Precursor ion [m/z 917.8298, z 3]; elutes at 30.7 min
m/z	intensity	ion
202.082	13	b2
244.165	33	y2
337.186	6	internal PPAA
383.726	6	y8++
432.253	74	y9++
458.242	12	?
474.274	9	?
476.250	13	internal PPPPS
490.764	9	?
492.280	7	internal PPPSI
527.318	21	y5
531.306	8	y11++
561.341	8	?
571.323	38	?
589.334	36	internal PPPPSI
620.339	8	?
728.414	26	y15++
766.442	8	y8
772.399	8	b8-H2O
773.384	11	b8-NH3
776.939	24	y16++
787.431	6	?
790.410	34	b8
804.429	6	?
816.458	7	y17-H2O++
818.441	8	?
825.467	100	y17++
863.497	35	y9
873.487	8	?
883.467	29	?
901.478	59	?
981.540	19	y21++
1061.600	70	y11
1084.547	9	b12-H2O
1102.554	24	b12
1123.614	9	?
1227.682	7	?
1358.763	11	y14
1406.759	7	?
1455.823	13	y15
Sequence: SNPPPPSIPGGTPPPPSIPTPPAAPSVPK
How sure: very likely, 90%
Mods: none | Precursor mass error: +1.2 ppm | Intensity explained: 74% | Neutral mass: 2750.468 Da | Order taken from the database: S1-N2, P3-I8, P9-T12, P16-I18, P19-T20, P22-A24, P25-V27, P28-K29

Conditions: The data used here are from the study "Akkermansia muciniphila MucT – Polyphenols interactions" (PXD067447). Source organism: Akkermansia muciniphila ATCC BAA-835. The protease used was trypsin. Fragmentation: HCD; instrument: Orbitrap Exploris 480.